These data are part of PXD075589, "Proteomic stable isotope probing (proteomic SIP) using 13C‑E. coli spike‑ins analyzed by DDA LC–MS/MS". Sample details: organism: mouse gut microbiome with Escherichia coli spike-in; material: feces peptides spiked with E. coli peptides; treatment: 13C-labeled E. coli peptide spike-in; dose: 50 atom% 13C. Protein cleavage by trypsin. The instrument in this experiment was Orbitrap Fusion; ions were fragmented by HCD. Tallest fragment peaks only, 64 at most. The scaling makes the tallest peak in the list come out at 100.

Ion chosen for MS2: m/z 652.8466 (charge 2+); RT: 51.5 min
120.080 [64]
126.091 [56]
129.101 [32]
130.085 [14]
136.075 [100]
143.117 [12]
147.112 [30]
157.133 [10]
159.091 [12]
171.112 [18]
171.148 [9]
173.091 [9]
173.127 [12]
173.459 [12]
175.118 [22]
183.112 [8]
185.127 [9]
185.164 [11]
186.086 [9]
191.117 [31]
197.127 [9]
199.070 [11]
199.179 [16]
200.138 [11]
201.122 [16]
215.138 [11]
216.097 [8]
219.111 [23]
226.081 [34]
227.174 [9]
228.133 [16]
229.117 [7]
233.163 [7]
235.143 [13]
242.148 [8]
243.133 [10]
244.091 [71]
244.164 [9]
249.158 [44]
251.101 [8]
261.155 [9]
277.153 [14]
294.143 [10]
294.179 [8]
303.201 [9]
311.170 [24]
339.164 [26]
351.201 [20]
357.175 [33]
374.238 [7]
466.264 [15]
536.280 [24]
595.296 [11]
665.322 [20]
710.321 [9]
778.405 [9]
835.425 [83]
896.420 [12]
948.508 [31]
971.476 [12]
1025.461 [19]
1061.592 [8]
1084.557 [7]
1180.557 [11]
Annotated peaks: y(1) +K = 147.112; y(2) +F = 294.179; y(3) +G = 351.201; y(5) +GQ = 536.280; y(6) +E = 665.322; y(7) +L = 778.405; y(8) +G = 835.425; y(9) +L = 948.508; y(10) +L = 1061.592; b(2) +EN = 244.091; b(3) +L = 357.175; y(1)-H2O = 129.101; y(1)-NH3 = 130.085; y(2)-NH3 = 277.153; b(2)-H2O = 226.081; b(3)-H2O = 339.164; a(2) = 216.097; immonium F = 120.080
Peptide candidates:
1. ENLLGLEGQGFK | 99%
Mods: none | Calculated monoisotopic mass: 1303.6772 Da | Precursor error: +1.1 ppm | Share of listed intensity explained: 42% | Backbone bonds with an ion: 9 of 11 | Order not shown by the fragments: E1-N2, G8-Q9